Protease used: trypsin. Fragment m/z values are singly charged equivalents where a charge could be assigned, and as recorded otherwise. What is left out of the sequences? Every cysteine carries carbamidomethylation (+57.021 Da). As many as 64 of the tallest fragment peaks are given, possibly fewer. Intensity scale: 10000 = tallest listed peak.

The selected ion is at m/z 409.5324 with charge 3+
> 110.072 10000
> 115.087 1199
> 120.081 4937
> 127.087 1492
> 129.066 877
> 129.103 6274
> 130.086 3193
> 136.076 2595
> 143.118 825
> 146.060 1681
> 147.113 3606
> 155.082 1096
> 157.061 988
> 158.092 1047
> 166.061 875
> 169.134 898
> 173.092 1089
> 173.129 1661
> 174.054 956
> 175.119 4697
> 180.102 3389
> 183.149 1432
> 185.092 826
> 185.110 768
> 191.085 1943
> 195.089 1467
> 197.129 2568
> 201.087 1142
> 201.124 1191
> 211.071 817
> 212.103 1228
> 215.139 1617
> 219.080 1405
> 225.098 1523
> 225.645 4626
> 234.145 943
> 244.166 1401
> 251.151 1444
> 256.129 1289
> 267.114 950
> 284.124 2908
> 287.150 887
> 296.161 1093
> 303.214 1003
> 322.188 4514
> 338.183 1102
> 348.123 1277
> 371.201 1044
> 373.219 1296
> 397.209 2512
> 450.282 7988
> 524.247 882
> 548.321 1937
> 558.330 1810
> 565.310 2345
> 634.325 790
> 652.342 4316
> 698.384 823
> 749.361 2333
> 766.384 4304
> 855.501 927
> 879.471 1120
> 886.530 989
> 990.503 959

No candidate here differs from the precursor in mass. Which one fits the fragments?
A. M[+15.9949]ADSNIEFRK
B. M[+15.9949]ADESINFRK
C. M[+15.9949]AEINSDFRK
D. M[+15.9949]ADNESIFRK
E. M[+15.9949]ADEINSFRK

Answer C: M[+15.9949]AEINSDFRK. b and y ions that find a matching peak: 5 for A, 5 for B, 10 for C, 5 for D and 5 for E.

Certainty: very strong
Fragment annotation: y_3 450.282, y_1-H2O 129.103, F immonium 120.081, y_3++ 225.645, y_5 652.342, y_6 766.384, y_1 147.113, y_1-NH3 130.086, b_3-CH4SO 284.124, b_4-CH4SO 397.209, y_4 565.310, y_6-NH3 749.361, a_2 191.085, b_2 219.080, b_3 348.123, y_7 879.471, b_2-CH4SO 155.082, y_2 303.214, y_8-H2O 990.503, y_5-H2O 634.325